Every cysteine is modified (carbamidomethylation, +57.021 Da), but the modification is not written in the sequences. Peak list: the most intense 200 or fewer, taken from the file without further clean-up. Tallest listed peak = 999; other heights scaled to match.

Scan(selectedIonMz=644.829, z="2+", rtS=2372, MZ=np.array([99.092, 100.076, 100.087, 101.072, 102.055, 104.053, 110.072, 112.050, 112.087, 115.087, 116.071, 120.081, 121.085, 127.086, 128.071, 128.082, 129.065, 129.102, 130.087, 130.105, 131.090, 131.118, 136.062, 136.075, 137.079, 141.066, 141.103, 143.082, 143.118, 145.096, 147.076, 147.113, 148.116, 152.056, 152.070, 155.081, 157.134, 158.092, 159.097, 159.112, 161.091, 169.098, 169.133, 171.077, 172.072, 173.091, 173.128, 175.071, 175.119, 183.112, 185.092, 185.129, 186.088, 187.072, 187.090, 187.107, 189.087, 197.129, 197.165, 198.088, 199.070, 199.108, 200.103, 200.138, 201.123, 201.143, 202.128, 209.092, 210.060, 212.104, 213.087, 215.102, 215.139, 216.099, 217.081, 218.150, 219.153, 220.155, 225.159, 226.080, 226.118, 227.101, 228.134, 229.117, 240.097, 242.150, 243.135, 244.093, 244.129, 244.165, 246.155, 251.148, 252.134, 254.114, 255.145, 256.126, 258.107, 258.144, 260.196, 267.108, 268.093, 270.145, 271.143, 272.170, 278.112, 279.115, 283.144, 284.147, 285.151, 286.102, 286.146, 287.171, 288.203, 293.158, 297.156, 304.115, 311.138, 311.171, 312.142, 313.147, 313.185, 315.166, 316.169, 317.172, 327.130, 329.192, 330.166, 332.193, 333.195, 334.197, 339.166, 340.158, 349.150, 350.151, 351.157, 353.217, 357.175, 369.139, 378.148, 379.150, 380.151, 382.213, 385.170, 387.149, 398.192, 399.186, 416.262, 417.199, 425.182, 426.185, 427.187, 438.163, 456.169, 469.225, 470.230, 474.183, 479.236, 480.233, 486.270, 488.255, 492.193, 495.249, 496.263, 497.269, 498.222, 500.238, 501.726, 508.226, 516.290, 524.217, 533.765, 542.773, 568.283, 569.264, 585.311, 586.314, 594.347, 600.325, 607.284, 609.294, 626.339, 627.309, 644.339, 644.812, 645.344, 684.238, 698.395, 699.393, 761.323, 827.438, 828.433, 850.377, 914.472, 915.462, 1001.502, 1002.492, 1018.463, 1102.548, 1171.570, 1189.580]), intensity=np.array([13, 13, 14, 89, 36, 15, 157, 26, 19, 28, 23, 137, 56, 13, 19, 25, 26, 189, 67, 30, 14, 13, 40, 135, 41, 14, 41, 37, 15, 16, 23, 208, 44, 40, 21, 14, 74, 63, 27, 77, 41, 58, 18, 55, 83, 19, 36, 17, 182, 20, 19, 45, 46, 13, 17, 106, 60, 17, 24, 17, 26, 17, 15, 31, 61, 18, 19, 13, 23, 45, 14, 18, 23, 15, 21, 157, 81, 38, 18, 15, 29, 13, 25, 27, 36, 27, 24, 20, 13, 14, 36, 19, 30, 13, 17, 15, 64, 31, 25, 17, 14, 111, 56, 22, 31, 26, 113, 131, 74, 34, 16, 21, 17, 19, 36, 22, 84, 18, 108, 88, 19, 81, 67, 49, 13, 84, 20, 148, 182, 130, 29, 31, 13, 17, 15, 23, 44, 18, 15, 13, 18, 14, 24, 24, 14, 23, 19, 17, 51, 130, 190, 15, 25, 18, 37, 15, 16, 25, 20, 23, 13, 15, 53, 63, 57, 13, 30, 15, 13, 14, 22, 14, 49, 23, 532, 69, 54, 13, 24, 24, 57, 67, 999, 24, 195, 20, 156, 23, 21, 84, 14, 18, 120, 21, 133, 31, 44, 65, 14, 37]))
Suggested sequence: VSTSSELPNQAR
Probability: 0.99
PTMs: none; Formula: C52H89N17O21; Calculated mass: 1287.6419 Da; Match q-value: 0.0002; From protein: Peroxisomal biogenesis factor 3 (prx-3, Q18028); Residues: 42-53; Observed mass: 1287.643 Da; Order not fixed by the main ion series: N9-Q10
Marked peaks:
175.12: y1 +R
246.16: y2 +A
488.26: y4 +NQ
585.31: y5 +P
698.40: y6 +L
827.44: y7 +E
914.47: y8 +S
1001.50: y9 +S
1102.55: y10 +T
1189.58: y11 +S
187.11: b2 +VS
158.09: y1-NH3
568.28: y5-NH3
542.77: y10-H2O²⁺
1171.57: y11-H2O
169.10: b2-H2O
270.15: b3-H2O
357.18: b4-H2O
159.11: a2
286.10: int. SSE-H2O
304.12: int. SSE
330.17: int. SEL
417.20: int. SSEL
101.07: immonium Q
102.06: immonium E
112.09: immonium R-NH3
586.31: y5 13C
699.39: y6 13C

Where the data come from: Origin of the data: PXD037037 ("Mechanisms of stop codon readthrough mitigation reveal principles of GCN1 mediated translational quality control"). The study covers Caenorhabditis elegans and Homo sapiens. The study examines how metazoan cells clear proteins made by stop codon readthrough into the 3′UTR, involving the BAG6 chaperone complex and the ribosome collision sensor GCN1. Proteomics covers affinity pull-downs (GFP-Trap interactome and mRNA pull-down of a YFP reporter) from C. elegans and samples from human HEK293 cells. Proteins were proteolysed with trypsin. Setup: Q Exactive HF, HCD.